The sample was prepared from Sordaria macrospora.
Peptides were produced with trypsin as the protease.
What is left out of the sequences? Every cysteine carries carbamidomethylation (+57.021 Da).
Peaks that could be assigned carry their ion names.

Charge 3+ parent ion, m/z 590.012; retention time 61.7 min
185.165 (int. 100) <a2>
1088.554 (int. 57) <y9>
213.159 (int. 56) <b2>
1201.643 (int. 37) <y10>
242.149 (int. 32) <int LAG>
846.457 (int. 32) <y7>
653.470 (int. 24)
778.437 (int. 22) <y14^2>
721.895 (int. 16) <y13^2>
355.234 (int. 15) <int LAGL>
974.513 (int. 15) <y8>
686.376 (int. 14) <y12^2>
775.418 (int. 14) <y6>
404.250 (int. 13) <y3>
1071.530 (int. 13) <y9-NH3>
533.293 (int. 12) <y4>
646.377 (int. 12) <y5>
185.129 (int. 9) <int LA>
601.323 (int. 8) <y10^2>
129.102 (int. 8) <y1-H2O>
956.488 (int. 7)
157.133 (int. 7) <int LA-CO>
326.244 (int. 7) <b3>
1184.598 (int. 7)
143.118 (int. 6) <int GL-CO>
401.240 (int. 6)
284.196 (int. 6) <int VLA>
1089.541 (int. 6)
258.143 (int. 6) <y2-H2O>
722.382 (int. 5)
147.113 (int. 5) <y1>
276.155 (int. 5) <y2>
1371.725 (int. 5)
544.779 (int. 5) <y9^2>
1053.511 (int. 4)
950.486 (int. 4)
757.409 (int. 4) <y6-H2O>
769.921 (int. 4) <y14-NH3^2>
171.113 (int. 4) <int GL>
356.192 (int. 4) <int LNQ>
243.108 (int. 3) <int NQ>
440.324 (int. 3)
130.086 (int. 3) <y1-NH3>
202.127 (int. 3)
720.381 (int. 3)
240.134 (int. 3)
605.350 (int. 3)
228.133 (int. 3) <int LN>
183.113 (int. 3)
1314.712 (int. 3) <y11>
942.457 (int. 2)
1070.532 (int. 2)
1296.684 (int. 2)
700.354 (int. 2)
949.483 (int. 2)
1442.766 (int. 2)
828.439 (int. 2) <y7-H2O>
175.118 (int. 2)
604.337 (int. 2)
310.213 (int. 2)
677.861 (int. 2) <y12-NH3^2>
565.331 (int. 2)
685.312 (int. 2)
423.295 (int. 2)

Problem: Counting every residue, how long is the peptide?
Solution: It contains 16 residues.

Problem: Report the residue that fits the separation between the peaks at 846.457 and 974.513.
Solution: Peak-to-peak difference 128.056; matches glutamine (Q), residue mass 128.059.

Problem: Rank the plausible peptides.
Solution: LVLAGLLNQAEIEKEK [99%]